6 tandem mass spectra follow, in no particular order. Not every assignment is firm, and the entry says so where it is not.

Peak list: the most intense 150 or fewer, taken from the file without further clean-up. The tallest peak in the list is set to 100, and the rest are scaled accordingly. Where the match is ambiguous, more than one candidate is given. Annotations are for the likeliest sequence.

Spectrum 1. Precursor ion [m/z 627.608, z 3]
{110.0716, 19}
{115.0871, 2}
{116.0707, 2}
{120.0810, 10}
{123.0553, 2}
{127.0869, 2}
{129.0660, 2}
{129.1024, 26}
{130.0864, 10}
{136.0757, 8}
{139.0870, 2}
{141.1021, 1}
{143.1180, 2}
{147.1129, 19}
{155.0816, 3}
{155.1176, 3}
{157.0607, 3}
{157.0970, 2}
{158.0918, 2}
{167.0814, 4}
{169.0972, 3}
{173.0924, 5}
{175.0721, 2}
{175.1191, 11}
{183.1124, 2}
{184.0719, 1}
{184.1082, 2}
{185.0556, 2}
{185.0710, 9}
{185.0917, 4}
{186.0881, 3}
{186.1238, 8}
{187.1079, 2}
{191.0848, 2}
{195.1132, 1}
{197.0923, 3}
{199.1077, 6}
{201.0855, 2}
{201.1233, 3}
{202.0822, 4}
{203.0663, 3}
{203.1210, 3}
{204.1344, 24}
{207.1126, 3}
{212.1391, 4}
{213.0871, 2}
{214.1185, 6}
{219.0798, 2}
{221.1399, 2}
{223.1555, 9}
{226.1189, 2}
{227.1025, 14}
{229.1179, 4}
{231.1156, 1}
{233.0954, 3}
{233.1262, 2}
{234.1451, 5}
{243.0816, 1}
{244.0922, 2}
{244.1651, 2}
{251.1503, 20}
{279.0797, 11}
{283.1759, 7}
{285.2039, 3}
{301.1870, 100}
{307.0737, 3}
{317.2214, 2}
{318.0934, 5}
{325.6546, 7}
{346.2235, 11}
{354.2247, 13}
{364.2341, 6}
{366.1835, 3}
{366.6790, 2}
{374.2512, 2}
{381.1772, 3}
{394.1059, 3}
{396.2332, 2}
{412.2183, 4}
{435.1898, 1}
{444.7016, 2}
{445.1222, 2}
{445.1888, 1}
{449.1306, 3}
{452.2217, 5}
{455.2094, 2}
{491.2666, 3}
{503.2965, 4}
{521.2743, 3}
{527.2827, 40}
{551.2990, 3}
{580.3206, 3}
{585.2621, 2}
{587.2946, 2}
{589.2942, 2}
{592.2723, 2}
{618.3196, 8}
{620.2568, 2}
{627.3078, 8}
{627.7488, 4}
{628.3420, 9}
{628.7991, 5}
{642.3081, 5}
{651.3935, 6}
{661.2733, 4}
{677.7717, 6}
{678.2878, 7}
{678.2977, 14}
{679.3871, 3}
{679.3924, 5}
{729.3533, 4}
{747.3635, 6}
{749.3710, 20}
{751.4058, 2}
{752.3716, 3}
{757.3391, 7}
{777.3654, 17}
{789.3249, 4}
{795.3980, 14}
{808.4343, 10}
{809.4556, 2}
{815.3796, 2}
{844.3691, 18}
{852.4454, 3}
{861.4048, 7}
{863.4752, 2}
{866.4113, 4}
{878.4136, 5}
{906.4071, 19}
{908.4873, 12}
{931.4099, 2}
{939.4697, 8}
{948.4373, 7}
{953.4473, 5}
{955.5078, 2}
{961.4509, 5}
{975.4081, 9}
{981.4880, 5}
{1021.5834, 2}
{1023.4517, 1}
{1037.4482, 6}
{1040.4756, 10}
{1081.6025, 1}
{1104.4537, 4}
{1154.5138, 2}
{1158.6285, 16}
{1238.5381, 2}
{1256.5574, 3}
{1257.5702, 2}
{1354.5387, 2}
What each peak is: y1 +K = 147.1129 | y2 +G = 204.1344 | y3 +P = 301.1870 | y5 +PE = 527.2827 | y6 +D = 642.3081 | y7 +D = 757.3391 | y8 +S = 844.3691 | y9 +M = 975.4081 | y10 +E = 1104.4537 | b2 +KR = 285.2039 | b5 +S(ph)PE = 678.2977 | b6 +V = 777.3654 | b7 +E = 906.4071 | b8 +M = 1037.4482 | b10++ +SD = 620.2568 | b11 +D = 1354.5387 | b11++ = 677.7717 | y1-H2O = 129.1024 | y1-NH3 = 130.0864 | y2-H2O = 186.1238 | y2-NH3 = 187.1079 | y3-H2O = 283.1759 | y4-H2O = 412.2183 | b3-H3PO4 = 354.2247 | b5-H3PO4 = 580.3206 | b5-NH3 = 661.2733 | b6-H3PO4 = 679.3871 | b7-H3PO4 = 808.4343 | b7-H2O++ = 444.7016 | b8-H3PO4 = 939.4697 | b11-H3PO4 = 1256.5574 | a6 = 749.3710 | a7 = 878.4136 | int(PG-CO) = 127.0869 | int(PG) = 155.0816 | int(SD-CO) = 175.0721 | int(SD-H2O) = 185.0556 | int(DP-CO) = 185.0917 | int(MS-CO) = 191.0848 | int(PE-CO) = 199.1077 | int(EV-CO) = 201.1233 | int(SD) = 203.0663 | int(DP) = 213.0871 | int(MS) = 219.0798 | int(PE) = 227.1025 | int(EV) = 229.1179 | int(SDD) = 318.0934 | int(PEPG) = 381.1772 | int(MSDD) = 449.1306 | b11-H3PO4 isotope = 1257.5702
Call: KRS(ph)PEVEMSDDPEPGK 0.90
Molecular formula: C74H122N21O32PS | Calculated mass: 1879.8023 Da | Share of listed intensity explained: 53% | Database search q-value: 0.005

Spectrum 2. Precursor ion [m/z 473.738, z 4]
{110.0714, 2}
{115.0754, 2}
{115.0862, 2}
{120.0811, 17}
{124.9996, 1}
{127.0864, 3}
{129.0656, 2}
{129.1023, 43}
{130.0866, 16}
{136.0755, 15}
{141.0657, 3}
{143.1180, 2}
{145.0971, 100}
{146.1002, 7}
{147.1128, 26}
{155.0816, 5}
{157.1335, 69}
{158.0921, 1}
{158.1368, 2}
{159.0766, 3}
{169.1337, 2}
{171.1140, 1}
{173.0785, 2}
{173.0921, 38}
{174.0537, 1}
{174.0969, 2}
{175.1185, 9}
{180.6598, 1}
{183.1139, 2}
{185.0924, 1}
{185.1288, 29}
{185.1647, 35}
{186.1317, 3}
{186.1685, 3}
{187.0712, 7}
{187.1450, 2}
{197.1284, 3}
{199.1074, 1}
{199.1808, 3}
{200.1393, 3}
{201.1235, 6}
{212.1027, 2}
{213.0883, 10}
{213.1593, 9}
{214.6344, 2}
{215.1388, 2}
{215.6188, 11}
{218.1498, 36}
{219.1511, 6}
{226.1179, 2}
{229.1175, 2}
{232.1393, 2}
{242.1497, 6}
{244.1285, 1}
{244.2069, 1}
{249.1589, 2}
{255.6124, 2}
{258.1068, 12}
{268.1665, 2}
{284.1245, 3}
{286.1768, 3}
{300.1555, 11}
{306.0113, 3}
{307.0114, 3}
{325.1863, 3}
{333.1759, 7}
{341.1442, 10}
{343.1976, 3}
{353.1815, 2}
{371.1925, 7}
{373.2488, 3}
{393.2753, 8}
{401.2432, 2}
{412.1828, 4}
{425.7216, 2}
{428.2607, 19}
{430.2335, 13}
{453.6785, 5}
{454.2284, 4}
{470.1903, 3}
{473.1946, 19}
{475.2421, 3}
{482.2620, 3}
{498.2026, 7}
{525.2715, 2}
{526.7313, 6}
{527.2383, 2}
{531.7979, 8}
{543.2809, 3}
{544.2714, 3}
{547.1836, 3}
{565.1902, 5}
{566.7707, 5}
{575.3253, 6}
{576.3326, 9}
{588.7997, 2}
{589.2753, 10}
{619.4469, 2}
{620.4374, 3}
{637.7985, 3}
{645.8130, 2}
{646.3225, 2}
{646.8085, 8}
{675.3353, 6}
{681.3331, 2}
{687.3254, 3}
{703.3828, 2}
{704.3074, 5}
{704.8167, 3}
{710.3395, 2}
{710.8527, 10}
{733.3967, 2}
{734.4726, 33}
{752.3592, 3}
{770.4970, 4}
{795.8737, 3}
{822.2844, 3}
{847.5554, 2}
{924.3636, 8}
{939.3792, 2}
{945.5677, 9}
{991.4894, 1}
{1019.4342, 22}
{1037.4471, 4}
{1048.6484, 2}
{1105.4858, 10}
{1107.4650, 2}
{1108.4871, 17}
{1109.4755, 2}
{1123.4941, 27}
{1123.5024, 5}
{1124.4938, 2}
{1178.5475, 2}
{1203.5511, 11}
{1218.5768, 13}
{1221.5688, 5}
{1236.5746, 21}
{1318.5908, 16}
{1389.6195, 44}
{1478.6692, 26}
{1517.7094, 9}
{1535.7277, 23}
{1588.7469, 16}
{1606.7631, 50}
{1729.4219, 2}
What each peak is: y1 +K = 147.1128 | y2 +A = 218.1498 | y3 +D = 333.1759 | y4 +P = 430.2335 | y4++ = 215.6188 | y5 +N = 544.2714 | y8 +VE(ca)E = 939.3792 | y8++ = 470.1903 | y9++ +L = 526.7313 | y10 +A = 1123.4941 | y11 +I = 1236.5746 | y12++ +I = 675.3353 | y13++ +A = 710.8527 | y14 +D = 1535.7277 | y15 +A = 1606.7631 | b2 +TA = 173.0921 | b3 +I = 286.1768 | b6 +ADA = 543.2809 | y1-H2O = 129.1023 | y1-NH3 = 130.0866 | y2-H2O = 200.1393 | y2-NH3 = 201.1235 | y10-H2O = 1105.4858 | y11-H2O = 1218.5768 | y14-H2O = 1517.7094 | y15-H2O = 1588.7469 | b2-H2O = 155.0816 | b3-H2O = 268.1665 | b5-H2O = 454.2284 | b6-H2O = 525.2715 | a2 = 145.0971 | int(AI-CO) = 157.1335 | int(AD-CO) = 159.0766 | int(PD-CO) = 185.0924 | int(AI) = 185.1288 | int(LV-CO) = 185.1647 | int(AD) = 187.0712 | int(NP) = 212.1027 | int(PD) = 213.0883 | int(LV) = 213.1593 | int(ADA) = 258.1068 | int(PDA) = 284.1245 | int(IAD) = 300.1555 | int(ENP) = 341.1442 | int(AIAD) = 371.1925 | a2 isotope = 146.1002 | int(AI-CO) isotope = 158.1368 | b2 isotope = 174.0969 | int(AI) isotope = 186.1317 | int(LV-CO) isotope = 186.1685 | y2 isotope = 219.1511 | y10 isotope = 1124.4938
Call: TAIADAIIALVEENPDAK with a calcium ion in place of two protons (+37.947 Da) (unlocalised) 0.90

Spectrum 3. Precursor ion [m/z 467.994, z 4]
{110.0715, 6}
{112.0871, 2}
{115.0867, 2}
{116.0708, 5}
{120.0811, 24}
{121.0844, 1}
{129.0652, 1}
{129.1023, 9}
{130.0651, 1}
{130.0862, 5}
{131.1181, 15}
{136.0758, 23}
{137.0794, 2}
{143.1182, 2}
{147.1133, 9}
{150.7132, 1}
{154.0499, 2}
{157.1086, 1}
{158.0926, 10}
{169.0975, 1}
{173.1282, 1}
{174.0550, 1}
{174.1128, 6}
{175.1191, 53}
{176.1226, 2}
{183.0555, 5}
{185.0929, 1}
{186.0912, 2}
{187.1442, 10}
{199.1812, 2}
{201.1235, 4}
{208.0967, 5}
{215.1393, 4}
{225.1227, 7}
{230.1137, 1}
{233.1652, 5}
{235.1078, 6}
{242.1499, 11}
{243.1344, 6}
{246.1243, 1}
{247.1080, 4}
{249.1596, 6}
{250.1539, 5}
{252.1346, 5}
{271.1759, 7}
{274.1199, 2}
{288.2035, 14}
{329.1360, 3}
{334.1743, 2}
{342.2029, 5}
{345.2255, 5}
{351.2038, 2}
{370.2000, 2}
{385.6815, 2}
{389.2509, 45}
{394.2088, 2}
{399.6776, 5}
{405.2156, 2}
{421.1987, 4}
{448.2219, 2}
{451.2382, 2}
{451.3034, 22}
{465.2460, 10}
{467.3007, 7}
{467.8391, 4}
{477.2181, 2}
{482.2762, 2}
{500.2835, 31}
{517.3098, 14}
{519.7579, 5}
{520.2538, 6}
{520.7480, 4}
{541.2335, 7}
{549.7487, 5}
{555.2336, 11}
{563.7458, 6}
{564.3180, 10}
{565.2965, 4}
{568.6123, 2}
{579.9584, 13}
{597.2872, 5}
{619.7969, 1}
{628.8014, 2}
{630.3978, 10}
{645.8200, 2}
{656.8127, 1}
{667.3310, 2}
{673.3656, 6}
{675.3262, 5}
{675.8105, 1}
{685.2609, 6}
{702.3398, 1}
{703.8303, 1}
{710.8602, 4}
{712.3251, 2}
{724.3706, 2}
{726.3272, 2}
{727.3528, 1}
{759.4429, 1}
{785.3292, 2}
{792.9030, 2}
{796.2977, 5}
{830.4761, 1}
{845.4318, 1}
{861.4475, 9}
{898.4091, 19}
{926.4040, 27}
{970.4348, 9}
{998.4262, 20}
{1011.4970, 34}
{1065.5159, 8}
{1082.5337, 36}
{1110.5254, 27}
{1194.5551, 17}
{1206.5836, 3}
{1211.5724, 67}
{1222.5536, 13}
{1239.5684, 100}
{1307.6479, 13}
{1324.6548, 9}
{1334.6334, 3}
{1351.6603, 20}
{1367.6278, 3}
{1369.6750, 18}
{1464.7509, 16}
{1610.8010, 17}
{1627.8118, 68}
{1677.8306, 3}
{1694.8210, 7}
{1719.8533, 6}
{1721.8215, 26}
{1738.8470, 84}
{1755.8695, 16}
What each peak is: -
Call: none found

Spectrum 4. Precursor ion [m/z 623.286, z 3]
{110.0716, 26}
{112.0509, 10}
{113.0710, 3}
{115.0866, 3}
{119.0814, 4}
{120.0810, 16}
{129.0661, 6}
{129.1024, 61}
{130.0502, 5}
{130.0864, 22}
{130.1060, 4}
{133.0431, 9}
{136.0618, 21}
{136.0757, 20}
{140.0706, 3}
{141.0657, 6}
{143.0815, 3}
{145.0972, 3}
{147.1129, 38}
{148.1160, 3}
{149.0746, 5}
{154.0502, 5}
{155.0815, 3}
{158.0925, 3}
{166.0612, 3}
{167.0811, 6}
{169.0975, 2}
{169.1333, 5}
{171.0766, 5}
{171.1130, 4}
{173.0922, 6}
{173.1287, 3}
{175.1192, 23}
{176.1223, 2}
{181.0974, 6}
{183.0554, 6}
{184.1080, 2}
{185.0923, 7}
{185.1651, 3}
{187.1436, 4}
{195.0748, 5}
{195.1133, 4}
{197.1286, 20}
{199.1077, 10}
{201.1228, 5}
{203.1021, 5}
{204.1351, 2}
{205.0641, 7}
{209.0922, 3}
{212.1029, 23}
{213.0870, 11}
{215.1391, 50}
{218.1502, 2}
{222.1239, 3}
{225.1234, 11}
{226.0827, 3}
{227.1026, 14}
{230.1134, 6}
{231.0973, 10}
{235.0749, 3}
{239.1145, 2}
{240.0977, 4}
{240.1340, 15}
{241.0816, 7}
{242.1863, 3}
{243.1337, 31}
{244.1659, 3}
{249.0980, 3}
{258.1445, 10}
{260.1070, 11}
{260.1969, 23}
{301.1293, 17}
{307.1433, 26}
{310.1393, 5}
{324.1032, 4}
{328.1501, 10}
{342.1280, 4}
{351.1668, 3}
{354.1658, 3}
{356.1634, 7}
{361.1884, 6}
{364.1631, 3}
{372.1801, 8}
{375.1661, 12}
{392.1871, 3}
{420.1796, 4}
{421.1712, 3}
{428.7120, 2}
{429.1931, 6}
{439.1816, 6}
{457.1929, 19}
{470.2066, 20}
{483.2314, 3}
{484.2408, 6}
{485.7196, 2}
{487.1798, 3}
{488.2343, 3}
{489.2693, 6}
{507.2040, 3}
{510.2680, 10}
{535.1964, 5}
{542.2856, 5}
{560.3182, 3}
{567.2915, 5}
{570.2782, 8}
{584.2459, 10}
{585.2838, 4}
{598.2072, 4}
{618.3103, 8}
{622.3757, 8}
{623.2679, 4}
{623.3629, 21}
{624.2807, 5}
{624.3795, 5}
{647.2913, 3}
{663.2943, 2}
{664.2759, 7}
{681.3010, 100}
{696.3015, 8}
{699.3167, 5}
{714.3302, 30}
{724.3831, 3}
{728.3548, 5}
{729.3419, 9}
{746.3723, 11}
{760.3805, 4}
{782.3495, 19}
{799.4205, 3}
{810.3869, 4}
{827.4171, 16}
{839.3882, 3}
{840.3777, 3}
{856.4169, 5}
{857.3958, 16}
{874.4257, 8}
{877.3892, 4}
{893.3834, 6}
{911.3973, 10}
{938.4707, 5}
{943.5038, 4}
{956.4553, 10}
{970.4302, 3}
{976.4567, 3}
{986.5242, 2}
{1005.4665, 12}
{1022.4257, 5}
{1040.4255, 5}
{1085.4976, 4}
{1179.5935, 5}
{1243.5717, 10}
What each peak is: y1 +K = 147.1129 | y2 +C(cam) = 307.1433 | y3 +Y = 470.2066 | y4 +N = 584.2459 | y5 +P = 681.3010 | y6 +T = 782.3495 | y7 +E = 911.3973 | y8 +E = 1040.4255 | b2 +KE = 258.1445 | b4 +PE = 484.2408 | b5 +T = 585.2838 | b6 +E = 714.3302 | b7 +L = 827.4171 | b8 +E = 956.4553 | b9 +E = 1085.4976 | y1-H2O = 129.1024 | y1-NH3 = 130.0864 | y5-NH3 = 664.2759 | y7-H2O = 893.3834 | y8-H2O = 1022.4257 | b2-H2O = 240.1340 | b3-H2O++ = 169.0975 | b7-NH3 = 810.3869 | a7 = 799.4205 | int(PET-H2O) = 310.1393 | int(PET) = 328.1501 | int(PNY) = 375.1661 | int(EPET) = 457.1929 | int(PNYC(cam)) = 535.1964 | int(PETEL) = 570.2782 | int(PETELE) = 699.3167 | imm(C(cam)) = 133.0431 | imm(Y) = 136.0757 | y1-H2O isotope = 130.1060 | y1 isotope = 148.1160
Call: KEPETELEETPNYC(cam)K with an M+1 precursor 0.99
Molecular formula: C79H123N19O31S | Calculated mass: 1865.8353 Da | Share of listed intensity explained: 40% | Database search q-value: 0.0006

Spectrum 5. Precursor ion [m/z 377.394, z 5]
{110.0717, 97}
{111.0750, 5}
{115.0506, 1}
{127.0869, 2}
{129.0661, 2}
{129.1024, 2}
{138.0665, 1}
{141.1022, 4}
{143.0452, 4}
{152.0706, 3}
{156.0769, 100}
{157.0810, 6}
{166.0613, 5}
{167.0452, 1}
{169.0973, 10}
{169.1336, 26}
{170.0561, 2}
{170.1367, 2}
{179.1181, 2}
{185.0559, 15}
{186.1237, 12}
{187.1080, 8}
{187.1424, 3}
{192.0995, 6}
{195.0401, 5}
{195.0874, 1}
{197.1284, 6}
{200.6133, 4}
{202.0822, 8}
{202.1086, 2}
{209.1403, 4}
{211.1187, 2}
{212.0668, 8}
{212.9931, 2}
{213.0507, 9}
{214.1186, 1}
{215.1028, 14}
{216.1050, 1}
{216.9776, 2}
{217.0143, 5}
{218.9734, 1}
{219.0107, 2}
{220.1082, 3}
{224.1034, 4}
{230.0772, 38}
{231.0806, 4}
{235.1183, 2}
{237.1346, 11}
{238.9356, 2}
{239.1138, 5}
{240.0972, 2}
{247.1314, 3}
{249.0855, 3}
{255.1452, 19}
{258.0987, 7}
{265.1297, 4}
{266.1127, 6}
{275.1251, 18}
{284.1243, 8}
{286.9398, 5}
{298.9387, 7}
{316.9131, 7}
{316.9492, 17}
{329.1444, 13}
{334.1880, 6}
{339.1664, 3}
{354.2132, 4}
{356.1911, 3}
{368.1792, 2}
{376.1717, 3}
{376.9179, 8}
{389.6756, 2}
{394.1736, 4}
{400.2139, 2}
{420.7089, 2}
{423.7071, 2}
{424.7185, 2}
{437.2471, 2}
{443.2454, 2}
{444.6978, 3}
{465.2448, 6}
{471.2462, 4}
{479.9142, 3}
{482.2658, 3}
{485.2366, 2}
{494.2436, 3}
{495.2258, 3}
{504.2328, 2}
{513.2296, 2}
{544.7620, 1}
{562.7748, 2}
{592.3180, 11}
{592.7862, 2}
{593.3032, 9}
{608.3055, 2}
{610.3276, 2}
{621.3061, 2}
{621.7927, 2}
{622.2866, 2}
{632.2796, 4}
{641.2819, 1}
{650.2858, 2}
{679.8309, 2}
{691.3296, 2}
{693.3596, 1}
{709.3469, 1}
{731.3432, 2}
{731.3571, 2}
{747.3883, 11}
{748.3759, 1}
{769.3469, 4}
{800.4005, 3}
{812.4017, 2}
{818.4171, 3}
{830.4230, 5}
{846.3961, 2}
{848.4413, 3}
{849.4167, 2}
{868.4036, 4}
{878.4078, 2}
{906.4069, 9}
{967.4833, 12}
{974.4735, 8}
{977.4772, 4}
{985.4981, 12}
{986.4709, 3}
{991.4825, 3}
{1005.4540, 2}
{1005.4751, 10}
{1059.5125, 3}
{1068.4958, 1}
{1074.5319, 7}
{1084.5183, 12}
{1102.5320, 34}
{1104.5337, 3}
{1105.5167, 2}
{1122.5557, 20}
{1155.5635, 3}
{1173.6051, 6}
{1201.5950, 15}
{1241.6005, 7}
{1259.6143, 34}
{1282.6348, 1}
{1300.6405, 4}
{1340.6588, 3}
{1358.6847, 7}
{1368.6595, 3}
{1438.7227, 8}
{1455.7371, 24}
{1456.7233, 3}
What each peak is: y1 +H = 156.0769 | y2 +V = 255.1452 | y3 +V = 354.2132 | y5 +QQ = 610.3276 | y6 +H = 747.3883 | y7 +T = 848.4413 | y7++ = 424.7185 | y8 +H = 985.4981 | y9 +H = 1122.5557 | y10 +H = 1259.6143 | y11 +V = 1358.6847 | y12 +P = 1455.7371 | b2 +VD = 215.1028 | b3 +N = 329.1444 | y1-H2O = 138.0665 | y2-H2O = 237.1346 | y4-NH3 = 465.2448 | y5-NH3 = 593.3032 | y7-H2O = 830.4230 | y8-H2O = 967.4833 | y10-H2O = 1241.6005 | y10-H2O++ = 621.3061 | y10-NH3++ = 621.7927 | y12-NH3 = 1438.7227 | a2 = 187.1080 | int(VP-CO) = 169.1336 | int(NV-CO) = 186.1237 | int(VP) = 197.1284 | int(DN-CO) = 202.0822 | int(HT-CO) = 211.1187 | int(NV) = 214.1186 | int(DN) = 230.0772 | int(HT) = 239.1138 | int(HH-CO) = 247.1314 | int(HH) = 275.1251 | int(PVH) = 334.1880 | int(QQV) = 356.1911 | int(HHT) = 376.1717 | int(PVHH) = 471.2462 | int(HTHQ) = 504.2328 | int(HHHT) = 513.2296 | int(PVHHH) = 608.3055 | imm(H) = 110.0717 | imm(H) isotope = 111.0750 | y1 isotope = 157.0810 | int(VP-CO) isotope = 170.1367 | b2 isotope = 216.1050 | int(DN) isotope = 231.0806
Call: VDNVPVHHHTHQQVVH 0.99
Molecular formula: C82H123N29O23 | Calculated mass: 1881.9347 Da | Share of listed intensity explained: 58% | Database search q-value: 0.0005 | Source protein: Uncharacterized protein LOC118276831 isoform X1 (LOC118276831, A0A9R0E061) | Protein positions: 70-85 | Taxon: Spodoptera frugiperda

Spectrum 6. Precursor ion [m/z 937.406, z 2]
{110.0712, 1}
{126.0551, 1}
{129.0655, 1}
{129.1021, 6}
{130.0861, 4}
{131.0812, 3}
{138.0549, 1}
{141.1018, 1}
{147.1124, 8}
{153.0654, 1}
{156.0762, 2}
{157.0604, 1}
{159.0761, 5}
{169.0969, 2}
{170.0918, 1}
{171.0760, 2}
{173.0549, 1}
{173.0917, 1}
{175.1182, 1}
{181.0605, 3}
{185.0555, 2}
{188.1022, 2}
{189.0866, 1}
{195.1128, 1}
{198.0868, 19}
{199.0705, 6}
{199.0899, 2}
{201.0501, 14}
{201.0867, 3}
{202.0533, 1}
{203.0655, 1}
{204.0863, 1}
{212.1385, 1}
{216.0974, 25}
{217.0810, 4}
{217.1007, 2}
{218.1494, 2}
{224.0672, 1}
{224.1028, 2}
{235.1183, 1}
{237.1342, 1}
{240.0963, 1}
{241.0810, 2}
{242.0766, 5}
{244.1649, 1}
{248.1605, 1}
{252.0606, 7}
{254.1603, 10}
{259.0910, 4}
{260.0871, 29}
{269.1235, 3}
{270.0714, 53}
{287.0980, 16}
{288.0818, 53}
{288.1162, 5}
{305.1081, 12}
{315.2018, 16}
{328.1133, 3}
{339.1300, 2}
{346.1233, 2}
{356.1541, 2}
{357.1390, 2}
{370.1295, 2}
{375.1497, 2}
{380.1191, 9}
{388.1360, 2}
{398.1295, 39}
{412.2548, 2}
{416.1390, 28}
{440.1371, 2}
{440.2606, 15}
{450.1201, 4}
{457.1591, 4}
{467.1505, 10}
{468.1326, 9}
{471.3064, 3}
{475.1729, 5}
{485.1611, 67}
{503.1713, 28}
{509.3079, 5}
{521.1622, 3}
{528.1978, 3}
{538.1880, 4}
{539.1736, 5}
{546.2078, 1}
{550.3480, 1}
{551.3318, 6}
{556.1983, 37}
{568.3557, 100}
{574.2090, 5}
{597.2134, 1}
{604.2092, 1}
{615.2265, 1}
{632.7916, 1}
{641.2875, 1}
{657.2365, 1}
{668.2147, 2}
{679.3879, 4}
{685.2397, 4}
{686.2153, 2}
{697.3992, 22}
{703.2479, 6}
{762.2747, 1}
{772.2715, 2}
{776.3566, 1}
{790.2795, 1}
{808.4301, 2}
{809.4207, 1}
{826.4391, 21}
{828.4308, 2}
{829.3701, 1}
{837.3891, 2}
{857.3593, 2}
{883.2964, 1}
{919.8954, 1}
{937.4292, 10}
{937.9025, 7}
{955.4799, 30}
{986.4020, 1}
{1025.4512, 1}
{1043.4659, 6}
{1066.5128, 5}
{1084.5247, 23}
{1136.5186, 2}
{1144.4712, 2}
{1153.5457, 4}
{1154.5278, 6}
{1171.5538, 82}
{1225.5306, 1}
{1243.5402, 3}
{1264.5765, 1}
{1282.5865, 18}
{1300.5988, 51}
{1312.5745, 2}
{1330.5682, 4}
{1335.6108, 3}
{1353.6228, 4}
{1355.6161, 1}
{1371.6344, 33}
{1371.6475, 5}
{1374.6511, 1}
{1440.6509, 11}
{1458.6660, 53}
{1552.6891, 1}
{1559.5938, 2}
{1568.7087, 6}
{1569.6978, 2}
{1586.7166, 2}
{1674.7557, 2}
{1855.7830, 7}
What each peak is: y1 +K = 147.1124 | y2 +A = 218.1494 | y3 +P = 315.2018 | y4 +R = 471.3064 | y5 +P = 568.3557 | y6 +E = 697.3992 | y7 +E = 826.4391 | y8 +E = 955.4799 | y9 +E = 1084.5247 | y10 +S = 1171.5538 | y11 +E = 1300.5988 | y12 +A = 1371.6344 | y13 +S = 1458.6660 | y14 +Q = 1586.7166 | y15++ +S = 837.3891 | b2 +(fo)-GD = 201.0501 | b3 +S = 288.0818 | b4 +Q = 416.1390 | b5 +S = 503.1713 | b6 +A = 574.2090 | b7 +E = 703.2479 | b8 +S = 790.2795 | b14 = 1559.5938 | y1-H2O = 129.1021 | y1-NH3 = 130.0861 | y5-NH3 = 551.3318 | y6-H2O = 679.3879 | y7-H2O = 808.4301 | y7-NH3 = 809.4207 | y9-H2O = 1066.5128 | y10-H2O = 1153.5457 | y10-NH3 = 1154.5278 | y11-H2O = 1282.5865 | y12-H2O = 1353.6228 | y13-H2O = 1440.6509 | y14-H2O = 1568.7087 | b3-H2O = 270.0714 | b4-H2O = 398.1295 | b5-H2O = 485.1611 | b6-H2O = 556.1983 | b7-H2O = 685.2397 | b8-H2O = 772.2715 | a2 = 173.0549 | a3 = 260.0871 | int(SA-CO) = 131.0812 | int(PA-CO) = 141.1018 | int(SA) = 159.0761 | int(PA) = 169.0969 | int(AE-CO) = 173.0917 | int(DS-H2O) = 185.0555 | int(SQ-CO) = 188.1022 | int(ES-CO) = 189.0866 | int(SQ-H2O) = 198.0868 | int(ES-H2O) = 199.0705 | int(AE) = 201.0867 | int(DS) = 203.0655 | int(SQ) = 216.0974 | int(ES) = 217.0810 | int(EE-H2O) = 241.0810 | int(PR) = 254.1603 | int(EE) = 259.0910 | int(SAE) = 288.1162 | int(ESE-H2O) = 328.1133 | int(ESE) = 346.1233 | int(SAES) = 375.1497 | int(EEE) = 388.1360 | int(SQ-H2O) isotope = 199.0899 | b2 isotope = 202.0533 | int(SQ) isotope = 217.1007
Call: (fo)-GDSQSAESEEEEPRPAK 0.90
Molecular formula: C74H116N22O35 | Calculated mass: 1872.7973 Da | Share of listed intensity explained: 81% | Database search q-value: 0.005

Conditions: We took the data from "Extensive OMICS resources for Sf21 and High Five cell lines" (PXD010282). The study's record names Spodoptera frugiperda and Trichoplusia ni. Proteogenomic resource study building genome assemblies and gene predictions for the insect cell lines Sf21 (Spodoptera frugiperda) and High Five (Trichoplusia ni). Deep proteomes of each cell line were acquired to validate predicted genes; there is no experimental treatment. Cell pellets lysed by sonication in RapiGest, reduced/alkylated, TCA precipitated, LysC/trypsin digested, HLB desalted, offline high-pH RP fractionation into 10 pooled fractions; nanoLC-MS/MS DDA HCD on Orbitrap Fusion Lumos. The peptides result from digestion with trypsin. Multiply charged fragments may be listed at their singly charged m/z, since the data were charge-deconvoluted.